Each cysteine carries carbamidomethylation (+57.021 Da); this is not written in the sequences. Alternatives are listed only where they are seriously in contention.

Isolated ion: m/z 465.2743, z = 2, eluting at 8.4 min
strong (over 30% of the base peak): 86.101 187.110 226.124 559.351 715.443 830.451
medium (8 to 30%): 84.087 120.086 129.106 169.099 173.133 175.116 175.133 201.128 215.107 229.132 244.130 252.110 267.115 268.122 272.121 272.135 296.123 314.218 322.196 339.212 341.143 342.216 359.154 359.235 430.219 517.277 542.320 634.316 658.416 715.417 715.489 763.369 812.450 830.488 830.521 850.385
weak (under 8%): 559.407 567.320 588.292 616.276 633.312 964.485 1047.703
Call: VDGVSLLAR
Estimated confidence: near certain, 99%
Modified residues: none
Monoisotopic mass: 928.5342 Da
Mass error: -0.1 ppm
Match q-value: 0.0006
Protein's organism: Helicobacter pylori
Measured neutral mass: 928.534 Da
Residues whose order the peaks leave open: S5-L6, L7-A8
Ion assignments: 175.116 [y1], 187.110 [a2], 229.132 [y2-NH3], 244.130 [a3], 272.121 [b3], 342.216 [y3-NH3], 359.154 [internal-DGVS], 359.235 [y3], 542.320 [y5-NH3], 559.351 [y5], 658.416 [y6], 715.443 [y7], 812.450 [y8-H2O], 830.451 [y8]

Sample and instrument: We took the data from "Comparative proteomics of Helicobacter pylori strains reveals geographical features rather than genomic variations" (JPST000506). Sample conditions: organism: Helicobacter pylori. Peptides were produced with trypsin as the protease.